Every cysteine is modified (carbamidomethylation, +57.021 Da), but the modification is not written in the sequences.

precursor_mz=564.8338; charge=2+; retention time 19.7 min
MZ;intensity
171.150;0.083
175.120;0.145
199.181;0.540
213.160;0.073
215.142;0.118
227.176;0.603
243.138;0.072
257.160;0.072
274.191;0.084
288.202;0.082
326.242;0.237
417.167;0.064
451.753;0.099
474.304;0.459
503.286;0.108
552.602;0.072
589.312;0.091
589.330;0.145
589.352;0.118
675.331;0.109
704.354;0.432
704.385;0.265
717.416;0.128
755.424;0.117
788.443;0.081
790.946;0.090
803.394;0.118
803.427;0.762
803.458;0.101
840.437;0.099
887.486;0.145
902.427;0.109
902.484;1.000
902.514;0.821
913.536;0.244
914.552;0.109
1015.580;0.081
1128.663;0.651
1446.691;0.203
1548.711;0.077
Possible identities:
1. LIVVDDSIVR	almost certain, 99%
Calculated monoisotopic mass: 1127.6550 Da; Precursor mass error: -1.7 ppm; Bond coverage: 8 of 9; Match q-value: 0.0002; Measured neutral mass: 1127.653 Da
Annotation: 175.120 [y1], 199.181 [a2], 213.160 [int. IV], 227.176 [b2], 257.160 [y2-NH3], 274.191 [y2], 326.242 [b3], 451.753 [y8++], 474.304 [y4], 589.330 [y5], 704.354 [y6], 803.427 [y7], 902.484 [y8], 1015.580 [y9], 1128.663 [precursor]

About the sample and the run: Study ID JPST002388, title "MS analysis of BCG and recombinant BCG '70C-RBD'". The peptides come from proteins digested with trypsin. Analysis was carried out on TripleTOF 5600.